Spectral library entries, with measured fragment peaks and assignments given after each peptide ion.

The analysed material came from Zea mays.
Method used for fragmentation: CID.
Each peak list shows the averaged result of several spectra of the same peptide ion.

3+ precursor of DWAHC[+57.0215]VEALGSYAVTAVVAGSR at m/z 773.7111
760.42:999 y8
659.37:592 y7
859.49:524 y9
588.34:514 y6
930.52:361 y10
489.27:288 y5
730.81:285 b13++
969.37:250 b8
686.28:200 b12-H2O++
604.75:157 b11-H2O++
613.76:154 b11++
898.34:141 b7
390.20:134 y4
1082.46:133 b9
1208.50:126 b11-H2O
857.38:116 b16-H2O++
695.29:115 b12++
1226.51:103 b11
570.24:97 b10++
541.73:94 b9++
769.30:79 b6
Confidence: high, 99%